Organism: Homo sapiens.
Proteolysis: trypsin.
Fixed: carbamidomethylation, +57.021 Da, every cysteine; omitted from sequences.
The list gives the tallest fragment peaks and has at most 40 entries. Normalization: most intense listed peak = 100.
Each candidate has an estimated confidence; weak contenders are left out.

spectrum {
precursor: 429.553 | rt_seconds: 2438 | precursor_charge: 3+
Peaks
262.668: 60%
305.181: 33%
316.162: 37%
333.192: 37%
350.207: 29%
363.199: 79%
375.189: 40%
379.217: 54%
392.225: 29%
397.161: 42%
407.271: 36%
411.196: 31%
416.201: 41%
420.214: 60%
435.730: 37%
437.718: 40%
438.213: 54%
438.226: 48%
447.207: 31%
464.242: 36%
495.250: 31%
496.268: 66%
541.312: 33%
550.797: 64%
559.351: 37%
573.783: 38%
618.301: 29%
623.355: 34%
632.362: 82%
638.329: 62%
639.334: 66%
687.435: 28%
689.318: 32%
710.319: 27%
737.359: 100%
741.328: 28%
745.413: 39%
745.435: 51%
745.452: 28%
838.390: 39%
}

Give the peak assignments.
y3 363.20, y7²⁺ 437.72, y4 464.24, y9²⁺ 550.80, b6 710.32, y6 737.36

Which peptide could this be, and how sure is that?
{"DALLHCLTTSR": "99%"}

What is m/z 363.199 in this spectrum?
That peak, m/z 363.199, is y3: the last 3 residues (TSR), charge 1+.